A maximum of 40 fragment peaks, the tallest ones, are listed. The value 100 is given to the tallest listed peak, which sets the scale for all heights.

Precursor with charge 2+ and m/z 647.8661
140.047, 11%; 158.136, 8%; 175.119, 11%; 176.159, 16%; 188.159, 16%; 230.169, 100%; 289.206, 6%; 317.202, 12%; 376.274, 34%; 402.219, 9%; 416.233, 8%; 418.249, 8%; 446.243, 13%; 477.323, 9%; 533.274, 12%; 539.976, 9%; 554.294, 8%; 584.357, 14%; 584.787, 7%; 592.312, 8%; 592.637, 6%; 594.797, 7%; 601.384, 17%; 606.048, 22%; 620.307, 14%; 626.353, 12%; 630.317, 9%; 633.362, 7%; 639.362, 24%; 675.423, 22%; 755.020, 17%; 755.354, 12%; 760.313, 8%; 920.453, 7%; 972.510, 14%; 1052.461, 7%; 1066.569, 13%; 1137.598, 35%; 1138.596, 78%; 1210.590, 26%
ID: (+229.16)-SESSPTTK(+229.16)
Match probability: 99%
Runners-up: none found
Modified residues: a TMT 6/10/11-plex tag on the N-terminus and a TMT 6/10/11-plex tag on K8
Elemental formula: C49[13C]8H97N11[15N]2O20
Theoretical neutral mass: 1293.7182 Da
Cleavages seen: 6 of 7
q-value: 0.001
Protein match: Solute carrier family 12 member 8 (NEMVEDRAFT_v1g89298, A7RQ45)
Protein's organism: Nematostella vectensis
Precursor neutral mass: 1293.718 Da
Stretches of unproven order: P5-T6
Labelled peaks:
230.169 whole tag
289.206 a1
317.202 b1
376.274 y1
418.249 a2
446.243 b2
477.323 y2
533.274 b3
592.312 a4
620.307 b4
675.423 y4

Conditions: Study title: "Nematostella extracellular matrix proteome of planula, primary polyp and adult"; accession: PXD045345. Taxon: Nematostella vectensis. The sample: material: decellularized mesoglea (extracellular matrix). For digestion, trypsin was used. The data come from Q Exactive.